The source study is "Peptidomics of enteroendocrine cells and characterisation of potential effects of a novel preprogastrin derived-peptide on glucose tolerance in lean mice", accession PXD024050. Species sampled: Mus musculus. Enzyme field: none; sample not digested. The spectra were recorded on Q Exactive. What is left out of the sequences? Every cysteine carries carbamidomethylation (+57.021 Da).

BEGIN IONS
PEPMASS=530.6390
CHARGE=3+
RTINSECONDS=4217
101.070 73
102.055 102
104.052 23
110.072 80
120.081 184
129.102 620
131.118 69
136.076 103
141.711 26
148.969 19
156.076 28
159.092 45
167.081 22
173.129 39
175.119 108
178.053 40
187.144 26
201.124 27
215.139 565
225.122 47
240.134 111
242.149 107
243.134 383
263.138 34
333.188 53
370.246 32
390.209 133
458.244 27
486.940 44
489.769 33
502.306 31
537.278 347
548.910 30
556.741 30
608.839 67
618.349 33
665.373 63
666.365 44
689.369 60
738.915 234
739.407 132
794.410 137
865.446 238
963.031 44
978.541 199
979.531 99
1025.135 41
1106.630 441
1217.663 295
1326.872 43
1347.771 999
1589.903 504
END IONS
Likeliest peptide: LELQKIAEKFSQR [99%]
Mods: none | Formula: C71H120N20O21 | Monoisotopic mass: 1588.8937 Da | Share of listed intensity explained: 73% | Backbone bonds with an ion: 10 of 12 | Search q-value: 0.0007 | Protein's organism: Mus musculus
Marked peaks: {"Imm-Q": 101.070, "Imm-E": 102.055, "Imm-F": 120.081, "y1": 175.119, "a2": 215.139, "b2-H2O": 225.122, "int. LQ": 242.149, "b2": 243.134, "y5++": 333.188, "int. LQK": 370.246, "y3": 390.209, "y8++": 489.769, "y4": 537.278, "y10-H2O++": 608.839, "y5": 665.373, "y12++": 738.915, "y6": 794.410, "y7": 865.446, "y8": 978.541, "y9": 1106.630, "y10-NH3": 1217.663, "y11": 1347.771, "parent": 1589.903}